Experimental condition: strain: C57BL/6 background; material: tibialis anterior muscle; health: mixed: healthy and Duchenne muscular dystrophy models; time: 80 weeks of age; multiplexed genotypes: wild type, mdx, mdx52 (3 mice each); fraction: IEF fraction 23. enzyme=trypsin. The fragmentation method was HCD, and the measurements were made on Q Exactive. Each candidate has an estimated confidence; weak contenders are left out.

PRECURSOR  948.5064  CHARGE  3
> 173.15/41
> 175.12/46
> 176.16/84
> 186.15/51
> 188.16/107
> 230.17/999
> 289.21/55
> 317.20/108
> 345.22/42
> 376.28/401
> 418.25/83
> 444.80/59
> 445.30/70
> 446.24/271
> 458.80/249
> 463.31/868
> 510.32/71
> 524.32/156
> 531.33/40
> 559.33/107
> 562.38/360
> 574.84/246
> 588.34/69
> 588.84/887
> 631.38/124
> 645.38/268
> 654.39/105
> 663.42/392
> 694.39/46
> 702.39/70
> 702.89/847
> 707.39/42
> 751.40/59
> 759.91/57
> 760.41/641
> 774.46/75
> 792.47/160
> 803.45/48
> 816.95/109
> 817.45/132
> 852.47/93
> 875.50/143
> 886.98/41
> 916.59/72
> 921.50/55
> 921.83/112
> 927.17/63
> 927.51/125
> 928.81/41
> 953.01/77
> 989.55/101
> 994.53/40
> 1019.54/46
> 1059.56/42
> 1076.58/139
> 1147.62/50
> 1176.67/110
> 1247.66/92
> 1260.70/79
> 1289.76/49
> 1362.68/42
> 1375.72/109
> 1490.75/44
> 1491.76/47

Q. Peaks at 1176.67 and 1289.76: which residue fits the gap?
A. For a gap of 113.09, the match is leucine or isoleucine (L/I), with residue mass 113.08.

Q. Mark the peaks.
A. y1 +K[+229.1629] = 376.28, y2 +S = 463.31, y3 +V = 562.38, y4 +T = 663.42, y5 +E = 792.47, b1 +[+229.1629]-S = 317.20, b2 +E = 446.24, b3 +L = 559.33, b4 +K[+229.1629] = 916.59, b4++ = 458.80, b5++ +M = 524.32, b6 +E = 1176.67, b6++ = 588.84, b7 +I = 1289.76, b7++ = 645.38, b8++ +D = 702.89, b9++ +D = 760.41, b10++ +L = 816.95, b11++ +A = 852.47, b13++ +SN = 953.01, y2-H2O = 445.30, y5-H2O = 774.46, y6-CH4SO = 875.50, y7-CH4SO = 989.55, y8-CH4SO = 1076.58, y9-CH4SO = 1147.62, y10-CH4SO = 1260.70, y11-CH4SO = 1375.72, y12-CH4SO = 1490.75, b9-H2O++ = 751.40, b12-H2O++ = 886.98, a1 = 289.21, a2 = 418.25, a3 = 531.33, precursor-CH4SO+++ = 927.17, tag ion = 230.17, b10++ 13C = 817.45, precursor-CH4SO+++ 13C = 927.51, y12-CH4SO 13C = 1491.76

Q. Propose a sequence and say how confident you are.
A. [+229.1629]-SELK[+229.1629]MEIDDLASNM[+15.9949]ETVSK[+229.1629] [very strong]

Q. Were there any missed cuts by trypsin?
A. The sequence shows 1: after K4.

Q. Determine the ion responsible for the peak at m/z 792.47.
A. For m/z 792.47, the assignment is y5: the last 5 residues (ETVSK), charge 1+.

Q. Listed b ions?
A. b1, b2, b3, b4, b5, b6, b7, b8, b9, b10, b11 and b13.

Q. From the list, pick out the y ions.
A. y1, y2, y3, y4 and y5.